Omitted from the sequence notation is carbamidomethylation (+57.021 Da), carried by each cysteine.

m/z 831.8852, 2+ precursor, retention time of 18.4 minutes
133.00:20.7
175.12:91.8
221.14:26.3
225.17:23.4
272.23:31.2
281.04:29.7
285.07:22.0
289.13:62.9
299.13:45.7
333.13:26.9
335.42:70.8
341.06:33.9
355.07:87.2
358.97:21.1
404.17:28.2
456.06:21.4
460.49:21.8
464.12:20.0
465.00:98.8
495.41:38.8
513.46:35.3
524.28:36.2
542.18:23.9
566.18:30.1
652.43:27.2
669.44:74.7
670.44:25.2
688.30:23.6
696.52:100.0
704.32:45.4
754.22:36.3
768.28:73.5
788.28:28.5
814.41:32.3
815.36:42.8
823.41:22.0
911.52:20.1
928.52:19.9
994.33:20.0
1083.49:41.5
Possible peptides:
- VGDCMGDSGDKPLRR, good, 90%
PTMs: only the fixed ones | Monoisotopic mass: 1661.7614 Da | Precursor error: -3.3 ppm | Explained intensity: 36% | Backbone bonds with an ion: 5 of 14 | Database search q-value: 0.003 | Protein match: Sodium-dependent phosphate transporter 1 (SLC20A1, Q8WUM9) | Residues: 400-414 | Taxon: Homo sapiens | Neutral mass: 1661.756 Da
Fragment annotation:
mz,ion
175.12,y1
272.23,b3
404.17,a4
465.00,y8(2+)
652.43,y5-NH3
669.44,y5
670.44,y5 M+1
696.52,y12(2+)
754.22,y13(2+)
911.52,y8-NH3
928.52,y8
994.33,b10

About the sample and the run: Sample species: Homo sapiens. Sample details: run type: fraction series; strain: HCCLM3; material: cultured cells; health: hepatocellular carcinoma; medium: DMEM with 10% fetal bovine serum; extract: whole-cell lysate tryptic peptides, high-pH reversed-phase fractionated; fraction: 2. Proteins were subjected to digestion with trypsin. Data were collected with HCD fragmentation on Q Exactive HF. Low-resolution MS/MS; allow 0.5 m/z on fragment masses.